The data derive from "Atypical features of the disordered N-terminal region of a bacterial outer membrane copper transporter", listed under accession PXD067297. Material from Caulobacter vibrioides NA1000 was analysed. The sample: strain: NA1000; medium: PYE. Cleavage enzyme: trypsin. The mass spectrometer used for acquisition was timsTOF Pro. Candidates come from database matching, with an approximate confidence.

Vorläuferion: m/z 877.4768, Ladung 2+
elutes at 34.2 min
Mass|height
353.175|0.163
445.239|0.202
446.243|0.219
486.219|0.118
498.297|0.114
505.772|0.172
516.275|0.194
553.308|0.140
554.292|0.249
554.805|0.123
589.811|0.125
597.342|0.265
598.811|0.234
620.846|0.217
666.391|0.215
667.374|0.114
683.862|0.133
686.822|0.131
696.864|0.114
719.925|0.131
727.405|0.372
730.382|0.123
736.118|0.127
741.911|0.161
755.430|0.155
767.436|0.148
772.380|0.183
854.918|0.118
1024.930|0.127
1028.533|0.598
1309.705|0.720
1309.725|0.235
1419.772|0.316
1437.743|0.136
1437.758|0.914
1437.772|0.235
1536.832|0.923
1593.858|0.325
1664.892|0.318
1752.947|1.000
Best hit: IARPDLTSSSPIAQVGAA (0.99)
Modifications: none
Chemical formula: C75H128N22O26
Error: +1.2 ppm
Backbone bonds with an ion: 10 of 17
Source protein: TonB-dependent receptor (CCNA_02910, A0A0H3CBS1)
Residues: 48-65
Observed mass: 1752.939 Da
Peptide ends: one end was not made by the enzyme
Order not shown by the fragments: I1-D5, P11-I12
Assignments: 445.239 y(5); 516.275 y(6); 553.308 b(5); 666.391 b(6); 767.436 b(7); 1028.533 b(10); 1309.705 b(13); 1437.772 b(14); 1536.832 b(15); 1593.858 b(16); 1664.892 b(17); 505.772 b(10)-H2O^2; 554.292 b(11)-H2O^2